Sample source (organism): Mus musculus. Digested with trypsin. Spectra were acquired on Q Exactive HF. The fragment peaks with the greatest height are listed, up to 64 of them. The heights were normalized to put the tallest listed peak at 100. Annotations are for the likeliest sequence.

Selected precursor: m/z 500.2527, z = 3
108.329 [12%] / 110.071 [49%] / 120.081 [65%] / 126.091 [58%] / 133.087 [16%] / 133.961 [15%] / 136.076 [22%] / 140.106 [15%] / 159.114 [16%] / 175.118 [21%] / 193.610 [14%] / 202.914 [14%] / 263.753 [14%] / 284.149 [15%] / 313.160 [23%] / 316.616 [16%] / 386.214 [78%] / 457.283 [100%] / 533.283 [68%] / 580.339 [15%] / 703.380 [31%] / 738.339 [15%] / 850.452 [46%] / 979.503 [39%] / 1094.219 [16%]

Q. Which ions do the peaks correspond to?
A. 110.071 is immonium H; 120.081 is immonium F; 126.091 is immonium K(ac)-NH3; 175.118 is y1; 193.610 is y3++; 386.214 is y3; 533.283 is y4; 703.380 is y5; 850.452 is y6; 979.503 is y7

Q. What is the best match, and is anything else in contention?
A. LPDGHEFK[Acetyl]FPNR, firm, 99%

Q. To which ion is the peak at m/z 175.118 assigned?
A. Ion: y1. m/z: 175.118. Corresponds to the last residue (R), charge 1+.

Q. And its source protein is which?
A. Galectin-1 (Lgals1, P16045), residues 101 to 112.

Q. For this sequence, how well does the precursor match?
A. With a calculated m/z of 500.2528, the error comes to -0.1 ppm.